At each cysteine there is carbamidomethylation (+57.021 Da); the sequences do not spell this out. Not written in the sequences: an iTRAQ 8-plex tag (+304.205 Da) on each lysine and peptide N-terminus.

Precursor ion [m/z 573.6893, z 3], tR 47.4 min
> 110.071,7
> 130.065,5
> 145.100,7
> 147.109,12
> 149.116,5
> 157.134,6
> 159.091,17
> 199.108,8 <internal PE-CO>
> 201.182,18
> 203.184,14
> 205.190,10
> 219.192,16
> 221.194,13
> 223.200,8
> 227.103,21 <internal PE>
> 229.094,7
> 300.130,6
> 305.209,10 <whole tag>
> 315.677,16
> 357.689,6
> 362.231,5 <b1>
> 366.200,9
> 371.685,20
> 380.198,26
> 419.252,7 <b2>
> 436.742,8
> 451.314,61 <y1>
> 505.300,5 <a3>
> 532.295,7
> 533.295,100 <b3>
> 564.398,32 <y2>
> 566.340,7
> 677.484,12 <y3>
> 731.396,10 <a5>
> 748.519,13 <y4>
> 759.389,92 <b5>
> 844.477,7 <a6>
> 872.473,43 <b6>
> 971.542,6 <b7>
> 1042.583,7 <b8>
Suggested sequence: GGNPELVALIK (confident, 99%)
Mods: only the fixed ones
Intensity explained: 64%
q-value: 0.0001
From protein: Geranylgeranyl pyrophosphate synthase (GGPS1, A0A8C2SM55)
Position in protein: 280-290
Taxon: Capra hircus
Stretches of unproven order: P4-E5

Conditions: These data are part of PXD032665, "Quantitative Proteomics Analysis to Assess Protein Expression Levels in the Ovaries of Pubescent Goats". Origin (species): Capra hircus. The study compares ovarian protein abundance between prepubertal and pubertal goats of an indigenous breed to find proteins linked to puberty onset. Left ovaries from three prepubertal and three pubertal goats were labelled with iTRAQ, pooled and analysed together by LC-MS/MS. Sample conditions: strain: Anhui white goat; material: ovary; itraq mix: prepubertal and pubertal ovaries. Digestion of the proteins employed trypsin. Which instrument? Q Exactive HF.